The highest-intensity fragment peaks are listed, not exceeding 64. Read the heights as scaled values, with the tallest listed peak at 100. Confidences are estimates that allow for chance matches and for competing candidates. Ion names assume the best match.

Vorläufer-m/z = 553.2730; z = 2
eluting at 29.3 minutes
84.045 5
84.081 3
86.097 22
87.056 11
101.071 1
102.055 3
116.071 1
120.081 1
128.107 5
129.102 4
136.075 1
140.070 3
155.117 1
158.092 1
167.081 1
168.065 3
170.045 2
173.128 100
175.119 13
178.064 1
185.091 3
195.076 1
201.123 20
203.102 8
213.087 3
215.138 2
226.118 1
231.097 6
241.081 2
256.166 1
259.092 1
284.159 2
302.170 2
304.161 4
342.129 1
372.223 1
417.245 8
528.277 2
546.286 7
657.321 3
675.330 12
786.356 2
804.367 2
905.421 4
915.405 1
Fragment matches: y1 +R at 175.119; y2 +E at 304.161; y3 +L at 417.245; y4 +E at 546.286; y5 +E at 675.330; y6 +E at 804.367; y7 +T at 905.421; b2 +SL at 201.123; b3 +T at 302.170; y1-NH3 at 158.092; y4-H2O at 528.277; y5-H2O at 657.321; y6-H2O at 786.356; b3-H2O at 284.159; a2 at 173.128; int. TE-CO at 203.102; int. TE-H2O at 213.087; int. LT at 215.138; int. TE at 231.097; int. EE-H2O at 241.081; int. EE at 259.092; imm E-H2O at 84.045; imm L/I at 86.097; imm E at 102.055
Peptide: SLTEEELER (confident)
Modifications: none
Molecular formula: C45H76N12O20
Intensity explained: 83%
Bond coverage: 7 of 8
Taxon: Priestia megaterium
Measured neutral mass: 1104.531 Da

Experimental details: The sample was prepared from Priestia megaterium NBRC 15308 = ATCC 14581. Sample conditions: strain: NBRC 15308 (ATCC 14581). The proteins were cleaved with trypsin. MS used: Q Exactive.